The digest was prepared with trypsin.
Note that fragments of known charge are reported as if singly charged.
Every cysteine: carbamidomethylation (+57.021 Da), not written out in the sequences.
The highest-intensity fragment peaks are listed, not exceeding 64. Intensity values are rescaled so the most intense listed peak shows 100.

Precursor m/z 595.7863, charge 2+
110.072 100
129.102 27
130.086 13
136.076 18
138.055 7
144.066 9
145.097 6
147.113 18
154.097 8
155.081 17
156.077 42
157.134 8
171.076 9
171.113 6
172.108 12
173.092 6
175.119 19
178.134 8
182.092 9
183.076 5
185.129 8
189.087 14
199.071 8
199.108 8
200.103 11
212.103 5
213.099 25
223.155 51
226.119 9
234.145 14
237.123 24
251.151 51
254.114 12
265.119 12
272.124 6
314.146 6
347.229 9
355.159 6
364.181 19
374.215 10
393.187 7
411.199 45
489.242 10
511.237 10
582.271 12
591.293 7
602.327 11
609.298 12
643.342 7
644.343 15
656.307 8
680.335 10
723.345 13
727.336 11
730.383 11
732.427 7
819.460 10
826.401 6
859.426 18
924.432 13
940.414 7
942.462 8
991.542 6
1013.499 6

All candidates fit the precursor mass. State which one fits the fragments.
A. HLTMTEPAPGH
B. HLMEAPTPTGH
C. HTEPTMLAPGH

HLMEAPTPTGH, option B.

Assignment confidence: 0.99
Interpreted peaks: imm(H) (110.072), y1 (156.077), internal PT-CO (171.113), internal PT (199.108), y2 (213.099), a2 (223.155), b2 (251.151), y3 (314.146), b3-H2O (364.181), y4-H2O (393.187), y4 (411.199), b4 (511.237), b5 (582.271), y6-H2O (591.293), y6 (609.298), y7 (680.335), y9 (940.414)